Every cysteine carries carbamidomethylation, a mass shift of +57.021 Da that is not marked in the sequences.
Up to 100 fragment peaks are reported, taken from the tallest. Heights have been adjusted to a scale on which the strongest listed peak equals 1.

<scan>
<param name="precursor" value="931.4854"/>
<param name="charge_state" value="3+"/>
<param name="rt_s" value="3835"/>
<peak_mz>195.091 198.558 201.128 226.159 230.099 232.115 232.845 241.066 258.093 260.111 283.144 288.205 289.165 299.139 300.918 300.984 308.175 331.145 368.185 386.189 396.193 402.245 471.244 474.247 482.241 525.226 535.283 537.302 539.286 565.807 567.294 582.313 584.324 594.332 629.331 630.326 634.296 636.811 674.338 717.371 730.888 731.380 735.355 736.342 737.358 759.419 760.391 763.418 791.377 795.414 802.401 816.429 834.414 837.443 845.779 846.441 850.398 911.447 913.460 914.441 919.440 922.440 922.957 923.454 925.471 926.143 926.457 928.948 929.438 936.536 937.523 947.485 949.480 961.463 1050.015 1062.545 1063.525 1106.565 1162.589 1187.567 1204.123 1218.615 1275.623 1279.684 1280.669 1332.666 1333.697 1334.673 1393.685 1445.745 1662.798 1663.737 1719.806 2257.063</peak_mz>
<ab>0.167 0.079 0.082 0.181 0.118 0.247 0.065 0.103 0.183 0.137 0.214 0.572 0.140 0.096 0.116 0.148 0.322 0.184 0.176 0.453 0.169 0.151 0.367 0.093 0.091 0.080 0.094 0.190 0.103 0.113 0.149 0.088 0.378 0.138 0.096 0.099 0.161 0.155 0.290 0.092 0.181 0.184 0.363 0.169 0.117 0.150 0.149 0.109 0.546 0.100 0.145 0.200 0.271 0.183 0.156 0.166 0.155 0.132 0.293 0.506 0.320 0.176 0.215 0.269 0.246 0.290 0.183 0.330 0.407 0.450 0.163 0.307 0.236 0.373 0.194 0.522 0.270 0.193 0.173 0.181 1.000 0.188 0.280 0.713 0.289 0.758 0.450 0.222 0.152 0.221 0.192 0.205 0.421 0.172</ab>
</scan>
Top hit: CPKPVIAAVHGGCIGGGVDLVTACDIR
Conf.: 99%
Modified residues: only the fixed ones
Formula: C118H198N36O36S3
Calculated monoisotopic mass: 2791.3932 Da
Explained intensity: 46%
From protein: Delta(3,5)-Delta(2,4)-dienoyl-CoA isomerase, mitochondrial (ECH1, Q13011)
Peaks accounted for:
ion	m/z
y2	288.205
y5	634.296
y6	735.355
y7	834.414
y8	947.485
y8 2+	474.247
y9	1062.545
y11	1218.615
y12	1275.623
y13	1332.666
y14	1445.745
y16	1662.798
y17	1719.806
y18 2+	928.948
y24 2+	1204.123
y25 3+	845.779
b2	258.093
b3	386.189
b5	582.313
b9	936.536
b10 2+	537.302
b11 2+	565.807
b12 2+	594.332
b13 2+	674.338
b14 2+	730.888
b19 2+	923.454
b5-NH3 2+	283.144
b19-H2O 2+	914.441
b23-H2O 2+	1106.565
a2	230.099
precursor-H2O 3+	925.471
AVH internal	308.175
GCI internal	331.145

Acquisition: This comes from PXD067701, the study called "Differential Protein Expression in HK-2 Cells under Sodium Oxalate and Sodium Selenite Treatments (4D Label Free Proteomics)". Material from Homo sapiens was analysed. Enzyme: trypsin. MS/MS on Q Exactive, fragmentation by HCD.